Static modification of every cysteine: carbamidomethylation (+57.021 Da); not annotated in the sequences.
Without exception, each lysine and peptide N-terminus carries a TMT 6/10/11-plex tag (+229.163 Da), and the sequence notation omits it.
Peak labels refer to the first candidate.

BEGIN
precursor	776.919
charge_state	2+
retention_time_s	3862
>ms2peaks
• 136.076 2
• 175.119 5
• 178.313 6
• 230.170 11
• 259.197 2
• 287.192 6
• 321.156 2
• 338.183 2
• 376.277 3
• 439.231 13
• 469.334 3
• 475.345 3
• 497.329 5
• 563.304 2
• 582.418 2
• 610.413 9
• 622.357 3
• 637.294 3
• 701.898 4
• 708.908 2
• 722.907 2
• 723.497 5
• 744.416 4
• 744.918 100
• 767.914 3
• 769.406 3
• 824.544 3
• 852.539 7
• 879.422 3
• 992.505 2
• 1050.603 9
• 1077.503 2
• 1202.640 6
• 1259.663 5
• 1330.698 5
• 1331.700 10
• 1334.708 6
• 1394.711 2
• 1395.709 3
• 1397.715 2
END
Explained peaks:
* 175.119 = y1+
* 338.183 = y2+
* 439.231 = y3+
* 287.192 = b1+
* 497.329 = b3+
* 610.413 = b4+
* 723.497 = b5+
* 852.539 = b6+
* 321.156 = y2-NH3+
* 637.294 = y5-CH4SO+
* 879.422 = y7-CH4SO+
* 992.505 = y8-CH4SO+
* 1202.640 = y10-CH4SO+
* 1050.603 = b8-CH4SO+
* 259.197 = a1+
* 469.334 = a3+
* 582.418 = a4+
* 824.544 = a6+
* 744.918 = p-CH4SO++
* 767.914 = p-H2O++
* 136.076 = imm. Y
* 230.170 = tag ion
Potential peptides:
  GPIILEM(ox)DTYR | firm
Modifications: oxidation on M7
Molecular formula: C66[13C]4H114N15[15N]O21S
Monoisotopic mass: 1551.8170 Da
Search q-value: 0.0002
Precursor neutral mass: 1551.823 Da
Order not fixed by the main ion series: P2-I3, M7-D8

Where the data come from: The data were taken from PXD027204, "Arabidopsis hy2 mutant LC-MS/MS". The biological material was derived from Arabidopsis thaliana. Recorded for this sample: strain: Col-4; material: seedlings; genotype: wild type; medium: half-strength Murashige and Skoog, 1% sucrose, agar; fraction: 5. Enzyme used for proteolysis: trypsin. The mass spectrometer used was Orbitrap Fusion Lumos, with HCD as the fragmentation method.